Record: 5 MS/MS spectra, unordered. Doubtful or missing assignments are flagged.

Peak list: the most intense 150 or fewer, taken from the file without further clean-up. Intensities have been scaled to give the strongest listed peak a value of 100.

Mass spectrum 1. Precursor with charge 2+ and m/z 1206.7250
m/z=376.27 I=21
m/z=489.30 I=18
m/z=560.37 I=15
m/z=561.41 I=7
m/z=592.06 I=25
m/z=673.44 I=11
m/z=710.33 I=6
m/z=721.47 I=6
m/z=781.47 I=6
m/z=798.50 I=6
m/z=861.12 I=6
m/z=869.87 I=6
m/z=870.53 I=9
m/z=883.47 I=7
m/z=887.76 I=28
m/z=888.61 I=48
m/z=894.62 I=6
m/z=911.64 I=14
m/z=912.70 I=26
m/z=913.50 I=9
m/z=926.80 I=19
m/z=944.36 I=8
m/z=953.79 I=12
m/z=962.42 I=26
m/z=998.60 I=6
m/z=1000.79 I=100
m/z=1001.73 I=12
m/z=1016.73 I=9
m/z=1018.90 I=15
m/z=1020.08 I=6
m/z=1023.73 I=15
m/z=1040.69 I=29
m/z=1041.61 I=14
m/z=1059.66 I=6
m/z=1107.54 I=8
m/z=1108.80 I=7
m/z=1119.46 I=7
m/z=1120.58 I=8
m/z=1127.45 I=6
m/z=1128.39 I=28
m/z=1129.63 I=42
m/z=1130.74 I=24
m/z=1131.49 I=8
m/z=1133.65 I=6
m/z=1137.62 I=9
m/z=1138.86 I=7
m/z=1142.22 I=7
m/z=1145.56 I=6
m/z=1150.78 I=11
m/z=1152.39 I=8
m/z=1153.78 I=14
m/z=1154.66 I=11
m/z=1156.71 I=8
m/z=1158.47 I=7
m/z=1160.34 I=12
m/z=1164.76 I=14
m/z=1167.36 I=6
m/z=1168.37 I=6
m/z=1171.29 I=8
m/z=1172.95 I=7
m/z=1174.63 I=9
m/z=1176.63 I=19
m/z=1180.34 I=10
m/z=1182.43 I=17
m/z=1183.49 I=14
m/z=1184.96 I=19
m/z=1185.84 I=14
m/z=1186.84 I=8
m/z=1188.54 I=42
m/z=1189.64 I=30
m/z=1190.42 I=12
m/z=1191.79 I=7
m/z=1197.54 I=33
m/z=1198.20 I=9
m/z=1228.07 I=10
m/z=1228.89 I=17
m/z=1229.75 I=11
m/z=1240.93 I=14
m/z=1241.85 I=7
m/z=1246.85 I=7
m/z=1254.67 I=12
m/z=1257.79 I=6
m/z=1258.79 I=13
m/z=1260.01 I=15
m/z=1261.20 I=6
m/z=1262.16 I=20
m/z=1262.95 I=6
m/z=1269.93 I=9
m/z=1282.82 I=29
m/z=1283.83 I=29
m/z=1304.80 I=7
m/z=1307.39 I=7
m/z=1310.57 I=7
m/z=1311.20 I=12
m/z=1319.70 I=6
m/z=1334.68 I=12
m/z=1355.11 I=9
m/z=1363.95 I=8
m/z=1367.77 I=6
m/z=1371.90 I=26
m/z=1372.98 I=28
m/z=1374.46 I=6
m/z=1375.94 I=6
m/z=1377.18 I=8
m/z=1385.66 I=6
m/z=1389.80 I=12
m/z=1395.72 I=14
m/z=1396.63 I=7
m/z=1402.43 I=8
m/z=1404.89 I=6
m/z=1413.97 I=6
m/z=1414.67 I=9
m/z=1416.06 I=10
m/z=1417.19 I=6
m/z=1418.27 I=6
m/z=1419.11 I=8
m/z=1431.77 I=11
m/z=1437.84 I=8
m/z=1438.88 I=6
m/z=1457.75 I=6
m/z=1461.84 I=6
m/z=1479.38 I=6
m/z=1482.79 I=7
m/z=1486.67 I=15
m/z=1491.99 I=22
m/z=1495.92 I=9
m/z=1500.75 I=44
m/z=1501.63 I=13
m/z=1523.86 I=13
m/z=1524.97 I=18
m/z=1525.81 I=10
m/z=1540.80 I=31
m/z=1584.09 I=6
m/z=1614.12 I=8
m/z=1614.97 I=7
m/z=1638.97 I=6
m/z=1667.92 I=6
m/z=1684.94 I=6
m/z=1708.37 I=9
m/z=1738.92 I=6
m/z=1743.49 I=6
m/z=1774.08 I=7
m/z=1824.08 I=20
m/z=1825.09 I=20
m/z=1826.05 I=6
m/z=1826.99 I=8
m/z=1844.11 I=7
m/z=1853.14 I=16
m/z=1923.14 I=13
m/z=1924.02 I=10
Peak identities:
888.61 y6
1500.75 y11
1129.63 y8
1197.54 prec-18^2
1040.69 b7
1282.82 b9
1283.83 b9+i
1372.98 y10+i
1371.90 y10
1130.74 y8+i
376.27 y1
1824.08 a14
489.30 y2
560.37 y3
1395.72 b10
1041.61 b7+i
911.64 b6
1153.78 b8
1258.79 y9
1501.63 y11+i
1523.86 b11
1923.14 b15
1154.66 b8+i
673.44 y4
1924.02 b15+i
1016.73 y7
1495.92 a11
1614.12 y12
1614.97 y12+i
1396.63 b10+i
561.41 y3+i
894.62 b6-17
1667.92 y13-17
798.50 b5
1738.92 b13
998.60 y7-18
781.47 b5-17
Ranked matches:
1. [TMT6plex]-RNVQALEIELQSQLALK[TMT6plex] at M+1	near certain, 98%
Formula: C101[13C]8H189N27[15N]2O31; Cleavages seen: 11 of 16; Neutral mass: 2411.435 Da (M+1 peak)

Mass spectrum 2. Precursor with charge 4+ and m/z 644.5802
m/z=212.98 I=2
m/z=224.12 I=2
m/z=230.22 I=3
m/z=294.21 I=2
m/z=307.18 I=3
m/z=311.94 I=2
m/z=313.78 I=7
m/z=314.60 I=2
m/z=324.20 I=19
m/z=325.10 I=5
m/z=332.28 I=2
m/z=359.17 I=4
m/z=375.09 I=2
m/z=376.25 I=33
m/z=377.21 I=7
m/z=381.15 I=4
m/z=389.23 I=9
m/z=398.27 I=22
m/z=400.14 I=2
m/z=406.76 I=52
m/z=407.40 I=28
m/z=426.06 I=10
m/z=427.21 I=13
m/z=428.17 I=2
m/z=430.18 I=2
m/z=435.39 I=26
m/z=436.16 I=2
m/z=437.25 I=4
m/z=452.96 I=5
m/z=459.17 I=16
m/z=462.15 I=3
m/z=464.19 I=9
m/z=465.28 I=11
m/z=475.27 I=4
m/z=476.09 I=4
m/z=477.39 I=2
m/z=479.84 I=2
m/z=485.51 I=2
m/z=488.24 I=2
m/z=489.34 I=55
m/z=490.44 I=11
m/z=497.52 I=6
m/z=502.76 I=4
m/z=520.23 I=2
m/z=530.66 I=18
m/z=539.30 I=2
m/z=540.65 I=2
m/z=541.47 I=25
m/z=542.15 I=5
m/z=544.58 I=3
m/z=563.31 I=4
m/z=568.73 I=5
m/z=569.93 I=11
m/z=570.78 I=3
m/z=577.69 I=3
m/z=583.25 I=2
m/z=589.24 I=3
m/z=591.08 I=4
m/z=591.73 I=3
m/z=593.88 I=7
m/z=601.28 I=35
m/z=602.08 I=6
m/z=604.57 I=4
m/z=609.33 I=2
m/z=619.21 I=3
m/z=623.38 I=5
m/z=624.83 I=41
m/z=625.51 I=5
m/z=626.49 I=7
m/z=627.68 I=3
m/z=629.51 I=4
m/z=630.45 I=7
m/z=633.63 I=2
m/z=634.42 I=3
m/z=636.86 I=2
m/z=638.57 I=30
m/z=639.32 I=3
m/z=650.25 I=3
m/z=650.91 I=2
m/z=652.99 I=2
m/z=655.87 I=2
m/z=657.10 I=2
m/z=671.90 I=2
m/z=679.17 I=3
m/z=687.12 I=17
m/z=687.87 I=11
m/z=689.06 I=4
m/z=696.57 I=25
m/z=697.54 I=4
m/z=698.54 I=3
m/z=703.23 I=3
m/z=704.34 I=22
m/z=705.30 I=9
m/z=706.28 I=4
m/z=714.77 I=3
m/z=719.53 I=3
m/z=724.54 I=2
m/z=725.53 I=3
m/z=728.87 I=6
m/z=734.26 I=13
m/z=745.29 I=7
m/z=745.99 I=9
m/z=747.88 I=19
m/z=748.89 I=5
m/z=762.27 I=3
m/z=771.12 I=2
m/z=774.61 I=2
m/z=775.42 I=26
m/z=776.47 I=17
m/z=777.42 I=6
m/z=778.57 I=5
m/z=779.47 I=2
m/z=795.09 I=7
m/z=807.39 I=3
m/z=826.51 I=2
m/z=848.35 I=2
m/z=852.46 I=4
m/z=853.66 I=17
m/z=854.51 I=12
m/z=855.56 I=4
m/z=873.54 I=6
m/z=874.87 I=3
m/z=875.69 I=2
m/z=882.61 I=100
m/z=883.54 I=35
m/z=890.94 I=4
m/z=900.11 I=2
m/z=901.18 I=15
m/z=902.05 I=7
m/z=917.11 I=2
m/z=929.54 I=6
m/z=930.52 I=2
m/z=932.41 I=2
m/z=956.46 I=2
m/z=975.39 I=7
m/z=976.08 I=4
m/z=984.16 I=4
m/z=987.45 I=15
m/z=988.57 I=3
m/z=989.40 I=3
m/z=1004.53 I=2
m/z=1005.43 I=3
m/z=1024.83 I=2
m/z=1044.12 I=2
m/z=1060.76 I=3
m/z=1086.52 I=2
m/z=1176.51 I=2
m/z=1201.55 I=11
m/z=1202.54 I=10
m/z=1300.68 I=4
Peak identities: none made
Ranked matches: no peptide assigned
Neutral mass: 2574.292 Da

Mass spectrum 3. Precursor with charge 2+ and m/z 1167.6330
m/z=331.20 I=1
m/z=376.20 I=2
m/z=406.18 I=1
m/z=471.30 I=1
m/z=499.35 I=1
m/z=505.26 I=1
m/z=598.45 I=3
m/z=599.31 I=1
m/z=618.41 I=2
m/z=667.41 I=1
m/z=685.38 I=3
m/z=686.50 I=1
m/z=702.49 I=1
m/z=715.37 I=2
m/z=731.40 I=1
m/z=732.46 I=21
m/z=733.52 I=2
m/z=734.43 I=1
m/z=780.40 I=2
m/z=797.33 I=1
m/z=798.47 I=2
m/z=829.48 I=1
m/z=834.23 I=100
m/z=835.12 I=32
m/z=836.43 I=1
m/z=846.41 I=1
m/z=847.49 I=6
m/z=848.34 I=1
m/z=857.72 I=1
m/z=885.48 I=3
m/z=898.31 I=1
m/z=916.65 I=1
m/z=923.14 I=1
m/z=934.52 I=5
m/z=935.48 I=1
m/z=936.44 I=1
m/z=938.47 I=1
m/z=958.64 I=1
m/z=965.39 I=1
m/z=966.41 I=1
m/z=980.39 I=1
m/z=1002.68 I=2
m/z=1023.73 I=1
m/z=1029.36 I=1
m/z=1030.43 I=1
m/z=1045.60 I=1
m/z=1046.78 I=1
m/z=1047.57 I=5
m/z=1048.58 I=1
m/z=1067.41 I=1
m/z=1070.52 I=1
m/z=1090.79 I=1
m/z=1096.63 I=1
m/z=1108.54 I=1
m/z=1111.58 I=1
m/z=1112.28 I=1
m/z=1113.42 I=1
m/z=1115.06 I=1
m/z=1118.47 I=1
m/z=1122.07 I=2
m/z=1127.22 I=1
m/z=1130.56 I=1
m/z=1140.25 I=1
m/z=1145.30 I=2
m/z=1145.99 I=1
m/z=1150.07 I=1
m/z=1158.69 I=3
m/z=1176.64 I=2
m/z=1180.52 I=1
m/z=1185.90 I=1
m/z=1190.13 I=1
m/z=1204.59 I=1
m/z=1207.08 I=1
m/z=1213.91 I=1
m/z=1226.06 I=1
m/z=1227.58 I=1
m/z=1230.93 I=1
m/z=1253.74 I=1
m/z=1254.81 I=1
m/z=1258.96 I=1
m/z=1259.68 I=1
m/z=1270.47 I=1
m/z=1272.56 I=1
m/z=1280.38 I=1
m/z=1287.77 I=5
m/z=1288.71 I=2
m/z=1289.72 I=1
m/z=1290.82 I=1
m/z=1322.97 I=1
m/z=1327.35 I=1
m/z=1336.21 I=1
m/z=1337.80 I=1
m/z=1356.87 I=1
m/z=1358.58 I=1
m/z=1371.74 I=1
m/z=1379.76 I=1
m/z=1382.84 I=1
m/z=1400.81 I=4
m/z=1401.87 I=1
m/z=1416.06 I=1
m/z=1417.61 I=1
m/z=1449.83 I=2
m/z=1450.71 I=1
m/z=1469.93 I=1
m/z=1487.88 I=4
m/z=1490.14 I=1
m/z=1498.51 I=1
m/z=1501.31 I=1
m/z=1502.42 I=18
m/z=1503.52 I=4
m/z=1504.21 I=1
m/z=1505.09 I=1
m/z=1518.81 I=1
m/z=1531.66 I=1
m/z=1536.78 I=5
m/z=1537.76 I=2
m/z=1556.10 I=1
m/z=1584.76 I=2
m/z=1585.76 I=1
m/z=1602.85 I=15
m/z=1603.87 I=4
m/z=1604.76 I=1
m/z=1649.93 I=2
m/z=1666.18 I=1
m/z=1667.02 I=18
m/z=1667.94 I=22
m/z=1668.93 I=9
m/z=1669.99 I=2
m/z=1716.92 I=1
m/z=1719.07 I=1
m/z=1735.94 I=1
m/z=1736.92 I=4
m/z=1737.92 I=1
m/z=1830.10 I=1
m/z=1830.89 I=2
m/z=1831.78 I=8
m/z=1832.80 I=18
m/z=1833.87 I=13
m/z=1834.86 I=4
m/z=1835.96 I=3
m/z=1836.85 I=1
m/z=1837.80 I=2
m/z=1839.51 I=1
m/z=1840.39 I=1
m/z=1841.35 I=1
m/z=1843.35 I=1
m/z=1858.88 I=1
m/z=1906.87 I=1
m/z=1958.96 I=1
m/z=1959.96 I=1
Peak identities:
732.46 y4
1602.85 b13
847.49 y5
1536.78 y11
1287.77 b10
1047.57 y7
934.52 y6
1487.88 b12
1603.87 b13+i
1736.92 y13
1400.81 b11
598.45 b4
685.38 b5
885.48 b7
1176.64 y8
798.47 b6
1002.68 y16^2
376.20 y1
715.37 y4-17
733.52 y4+i
1537.76 y11+i
1288.71 b10+i
1401.87 b11+i
1737.92 y13+i
1048.58 y7+i
848.34 y5+i
935.48 y6+i
599.31 b4+i
686.50 b5+i
Ranked matches:
1. [TMT6plex]-TPAVSISC[Carbamidomethyl]LELSN[Deamidated]NLEK[TMT6plex]	very likely, 95%
Formula: C95[13C]8H174N22[15N]2O34S; Cleavages seen: 11 of 16; Neutral mass: 2333.251 Da

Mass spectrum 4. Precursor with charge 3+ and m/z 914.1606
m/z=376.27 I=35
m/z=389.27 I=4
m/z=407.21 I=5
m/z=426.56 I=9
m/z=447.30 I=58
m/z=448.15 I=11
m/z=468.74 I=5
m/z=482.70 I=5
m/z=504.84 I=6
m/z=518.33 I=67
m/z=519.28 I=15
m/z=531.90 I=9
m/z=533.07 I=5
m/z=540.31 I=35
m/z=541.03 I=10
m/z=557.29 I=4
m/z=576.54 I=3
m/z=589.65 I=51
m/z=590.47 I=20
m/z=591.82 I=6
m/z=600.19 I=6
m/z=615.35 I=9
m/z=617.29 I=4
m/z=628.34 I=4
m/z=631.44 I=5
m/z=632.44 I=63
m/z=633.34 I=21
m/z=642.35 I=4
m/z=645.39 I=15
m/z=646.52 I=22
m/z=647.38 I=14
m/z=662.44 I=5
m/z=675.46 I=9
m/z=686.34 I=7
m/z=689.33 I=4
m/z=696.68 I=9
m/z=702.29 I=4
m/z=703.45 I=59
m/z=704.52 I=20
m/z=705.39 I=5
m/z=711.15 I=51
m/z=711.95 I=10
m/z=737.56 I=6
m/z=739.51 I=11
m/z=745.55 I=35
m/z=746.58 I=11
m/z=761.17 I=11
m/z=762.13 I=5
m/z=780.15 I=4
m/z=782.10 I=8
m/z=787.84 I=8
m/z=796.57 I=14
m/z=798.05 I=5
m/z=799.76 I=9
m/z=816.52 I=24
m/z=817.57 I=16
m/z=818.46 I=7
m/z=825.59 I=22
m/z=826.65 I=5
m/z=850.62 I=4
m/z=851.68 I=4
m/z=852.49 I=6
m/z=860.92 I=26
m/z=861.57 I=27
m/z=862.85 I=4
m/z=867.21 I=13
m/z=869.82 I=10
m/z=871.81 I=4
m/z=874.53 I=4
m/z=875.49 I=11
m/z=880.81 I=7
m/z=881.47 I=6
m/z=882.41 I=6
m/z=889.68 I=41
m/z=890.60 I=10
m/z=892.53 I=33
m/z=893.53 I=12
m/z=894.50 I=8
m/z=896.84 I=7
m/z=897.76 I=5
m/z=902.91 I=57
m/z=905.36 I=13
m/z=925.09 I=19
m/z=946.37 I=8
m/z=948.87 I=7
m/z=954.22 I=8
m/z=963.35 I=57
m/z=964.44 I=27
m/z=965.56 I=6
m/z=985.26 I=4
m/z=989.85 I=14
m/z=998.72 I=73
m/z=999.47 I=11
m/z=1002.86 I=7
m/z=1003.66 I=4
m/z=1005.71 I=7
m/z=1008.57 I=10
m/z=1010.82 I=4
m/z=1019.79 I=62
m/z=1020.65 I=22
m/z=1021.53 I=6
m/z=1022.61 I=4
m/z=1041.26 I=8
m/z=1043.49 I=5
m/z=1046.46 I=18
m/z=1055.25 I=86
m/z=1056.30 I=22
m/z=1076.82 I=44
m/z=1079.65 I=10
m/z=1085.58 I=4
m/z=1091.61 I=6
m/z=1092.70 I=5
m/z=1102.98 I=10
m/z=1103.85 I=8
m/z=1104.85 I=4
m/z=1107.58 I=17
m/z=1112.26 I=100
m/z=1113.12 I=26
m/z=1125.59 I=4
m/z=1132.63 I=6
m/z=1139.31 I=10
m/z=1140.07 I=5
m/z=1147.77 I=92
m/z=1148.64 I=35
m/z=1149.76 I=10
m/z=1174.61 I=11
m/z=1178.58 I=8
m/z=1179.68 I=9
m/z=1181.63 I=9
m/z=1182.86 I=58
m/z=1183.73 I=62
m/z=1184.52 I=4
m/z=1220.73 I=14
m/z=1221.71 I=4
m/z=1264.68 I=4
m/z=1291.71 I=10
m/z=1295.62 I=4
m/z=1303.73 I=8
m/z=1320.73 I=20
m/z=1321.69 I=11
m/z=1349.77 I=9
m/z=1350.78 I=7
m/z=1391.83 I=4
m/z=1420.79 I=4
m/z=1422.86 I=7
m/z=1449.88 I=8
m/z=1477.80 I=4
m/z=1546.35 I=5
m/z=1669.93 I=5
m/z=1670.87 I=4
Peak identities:
1112.26 b17^2
1147.77 b18^2
1055.25 b16^2
998.72 b15^2
518.33 y3
632.44 y4
447.30 y2
1182.86 b19^2
711.15 b10^2
376.27 y1
540.31 b7^2
745.55 y5
892.53 y6
860.92 b13^2
646.52 b9^2
633.34 y4+i
1320.73 y10
925.09 b14^2
519.28 y3+i
796.57 b12^2
893.53 y6+i
448.15 y2+i
875.49 y6-17
1321.69 y10+i
739.51 b11^2
746.58 y5+i
1079.65 b7
1291.71 b9
615.35 y4-17
782.10 y12^2
1178.58 b8
1132.63 y8-17
1477.80 b11
874.53 y6-18
1420.79 b10
Ranked matches:
1. [TMT6plex]-LGEH[Carbamidomethyl]NIEVLEGNEQFINAAK[TMT6plex]	toss-up, 55%
2. [TMT6plex]-LGEHNIE[Carbamidomethyl]VLEGNEQFINAAK[TMT6plex]	long shot, 10%
3. [TMT6plex]-LGE[Carbamidomethyl]HNIEVLEGNEQFINAAK[TMT6plex]	long shot, 5%
4. something else	long shot, 30%
The site of the modification is ambiguous.
Neutral mass: 2739.460 Da

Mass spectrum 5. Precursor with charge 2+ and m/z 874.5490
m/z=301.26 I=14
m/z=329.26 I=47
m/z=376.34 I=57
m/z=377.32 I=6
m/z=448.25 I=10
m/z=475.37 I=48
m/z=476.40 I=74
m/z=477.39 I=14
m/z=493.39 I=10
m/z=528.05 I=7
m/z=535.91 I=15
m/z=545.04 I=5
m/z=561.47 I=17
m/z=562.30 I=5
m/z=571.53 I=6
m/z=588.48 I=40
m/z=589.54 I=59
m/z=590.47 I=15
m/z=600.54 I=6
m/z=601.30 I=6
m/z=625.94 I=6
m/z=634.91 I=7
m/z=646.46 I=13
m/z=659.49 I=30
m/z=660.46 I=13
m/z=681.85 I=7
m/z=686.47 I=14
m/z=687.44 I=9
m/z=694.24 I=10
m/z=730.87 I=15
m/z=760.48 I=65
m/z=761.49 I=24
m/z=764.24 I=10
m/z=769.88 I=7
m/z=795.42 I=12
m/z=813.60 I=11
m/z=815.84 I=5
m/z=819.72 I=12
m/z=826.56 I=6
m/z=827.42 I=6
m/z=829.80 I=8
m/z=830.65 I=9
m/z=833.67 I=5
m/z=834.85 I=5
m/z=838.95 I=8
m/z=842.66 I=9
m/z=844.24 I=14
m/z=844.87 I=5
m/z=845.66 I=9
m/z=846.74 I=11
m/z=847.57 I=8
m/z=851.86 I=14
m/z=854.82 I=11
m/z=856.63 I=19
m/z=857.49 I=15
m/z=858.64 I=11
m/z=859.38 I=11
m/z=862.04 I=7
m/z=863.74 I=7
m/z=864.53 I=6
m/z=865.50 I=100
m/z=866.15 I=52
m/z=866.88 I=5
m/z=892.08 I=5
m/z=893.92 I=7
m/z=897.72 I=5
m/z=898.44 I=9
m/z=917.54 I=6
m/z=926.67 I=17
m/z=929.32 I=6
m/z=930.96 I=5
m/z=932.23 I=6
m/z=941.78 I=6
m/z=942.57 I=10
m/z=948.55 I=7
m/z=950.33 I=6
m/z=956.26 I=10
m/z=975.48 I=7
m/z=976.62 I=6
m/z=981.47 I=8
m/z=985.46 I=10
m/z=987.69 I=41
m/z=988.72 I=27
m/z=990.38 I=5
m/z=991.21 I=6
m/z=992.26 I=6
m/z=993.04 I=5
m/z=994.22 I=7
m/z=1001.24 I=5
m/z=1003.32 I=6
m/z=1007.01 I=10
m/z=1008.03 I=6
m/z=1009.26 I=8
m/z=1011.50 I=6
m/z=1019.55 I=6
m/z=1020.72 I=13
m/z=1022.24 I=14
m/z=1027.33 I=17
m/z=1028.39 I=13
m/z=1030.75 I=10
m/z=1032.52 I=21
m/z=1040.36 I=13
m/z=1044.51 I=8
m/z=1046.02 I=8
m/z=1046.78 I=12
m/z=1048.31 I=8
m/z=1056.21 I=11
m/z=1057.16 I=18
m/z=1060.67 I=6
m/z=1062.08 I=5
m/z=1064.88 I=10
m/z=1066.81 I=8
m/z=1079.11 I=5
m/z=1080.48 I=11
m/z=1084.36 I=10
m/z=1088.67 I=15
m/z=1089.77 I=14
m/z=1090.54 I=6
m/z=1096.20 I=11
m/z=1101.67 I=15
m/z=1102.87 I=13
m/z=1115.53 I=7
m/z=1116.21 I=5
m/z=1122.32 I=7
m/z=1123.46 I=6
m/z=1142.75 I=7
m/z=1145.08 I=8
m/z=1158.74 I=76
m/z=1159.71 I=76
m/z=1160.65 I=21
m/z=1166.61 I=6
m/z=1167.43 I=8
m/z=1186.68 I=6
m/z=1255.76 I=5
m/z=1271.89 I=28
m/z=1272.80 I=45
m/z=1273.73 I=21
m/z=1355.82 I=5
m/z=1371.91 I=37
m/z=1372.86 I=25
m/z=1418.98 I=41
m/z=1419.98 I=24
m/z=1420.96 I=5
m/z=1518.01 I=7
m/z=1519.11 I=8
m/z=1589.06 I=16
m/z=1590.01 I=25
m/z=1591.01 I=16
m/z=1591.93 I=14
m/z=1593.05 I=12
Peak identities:
865.50 prec-18^2
1159.71 b9
1158.74 y9
476.40 b2
760.48 b5 or y5
589.54 b3
376.34 y1
475.37 y2
329.26 b1
1272.80 b10
1418.98 y11
987.69 y7
588.48 y3
1371.91 b11
659.49 y4
1271.89 y10
988.72 y7+i
1372.86 b11+i
1419.98 y11+i
1273.73 b10+i
1160.65 b9+i
856.63 y6-18 or b6-17
561.47 a3
1088.67 b8
590.47 b3+i
1101.67 y8
301.26 a1
477.39 b2+i
646.46 b4
660.46 y4+i
1142.75 b9-17
377.32 y1+i
1060.67 a8
1255.76 b10-17
Ranked matches:
1. [TMT6plex]-VFIGNLNTALVK[TMT6plex] at M+1	very likely, 85%
2. [TMT6plex]-VFIGNLNTAIVK[TMT6plex] at M+1	long shot, 10%
The sequence fits with Ile and with Leu.
Formula: C76[13C]8H141N17[15N]2O20; Cleavages seen: 9 of 11; Neutral mass: 1747.083 Da (M+1 peak)

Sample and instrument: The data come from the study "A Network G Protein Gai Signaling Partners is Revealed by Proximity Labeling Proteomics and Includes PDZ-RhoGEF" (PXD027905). The sample was prepared from Homo sapiens. Reduction with DTT, chloroacetamide alkylation, trypsin digestion, C18 desalting, TMT10plex labeling, pooled, high-pH reversed-phase fractionation into 8 fractions; nano-LC C18 50 cm, Orbitrap Fusion, multinotch SPS-MS3 quantitation. Digestion of the proteins employed trypsin. Precursors were fragmented using CID; instrument: Orbitrap Fusion. The fragment scans are low resolution (about ±0.5 m/z).